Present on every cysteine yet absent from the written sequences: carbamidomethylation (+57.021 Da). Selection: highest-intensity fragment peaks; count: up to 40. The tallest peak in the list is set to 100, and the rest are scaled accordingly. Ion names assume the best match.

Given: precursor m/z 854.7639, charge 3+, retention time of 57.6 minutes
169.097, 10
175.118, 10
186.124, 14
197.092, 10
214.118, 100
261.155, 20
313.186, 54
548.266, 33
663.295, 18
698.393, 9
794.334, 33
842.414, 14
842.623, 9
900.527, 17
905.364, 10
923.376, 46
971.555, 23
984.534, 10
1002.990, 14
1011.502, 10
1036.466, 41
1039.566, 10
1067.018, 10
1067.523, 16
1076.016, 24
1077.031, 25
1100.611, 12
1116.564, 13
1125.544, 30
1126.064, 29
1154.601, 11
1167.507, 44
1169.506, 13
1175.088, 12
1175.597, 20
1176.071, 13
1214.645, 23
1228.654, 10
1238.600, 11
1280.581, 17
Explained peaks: {"a2": 186.124, "b2-17": 197.092, "b2": 214.118, "y2": 261.155, "b3": 313.186, "y5": 548.266, "y6": 663.295, "b12^2": 698.393, "y7": 794.334, "y8-18": 905.364, "y8": 923.376, "y17-17^2": 1002.990, "y17^2": 1011.502, "y9": 1036.466, "b9": 1039.566, "y18-18^2": 1067.018, "y18-18^2 isotope": 1067.523, "y18^2": 1076.016, "y19^2": 1125.544, "b10": 1154.601, "y10": 1167.507, "y20^2": 1175.088, "y20^2 isotope": 1175.597, "y11": 1280.581}
Suggested sequence: VNVVEQEKIDKLMIEMDGTENK
Est. probability: 99%
Elemental formula: C108H184N28O39S2; Calculated monoisotopic mass: 2561.2717 Da; Share of listed intensity explained: 71%; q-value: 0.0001; Measured neutral mass: 2561.270 Da; Residues the ladder does not order: V1-N2, Q6-I9, G18-E20, N21-K22

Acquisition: Sample organism: Mus musculus. Recorded for this sample: material: tibialis anterior muscle (pooled); extract: diGly (K-ε-GG) ubiquitin remnant peptide enrichment. Proteins were subjected to digestion with trypsin. Fragmentation: HCD; instrument: Orbitrap Fusion Lumos.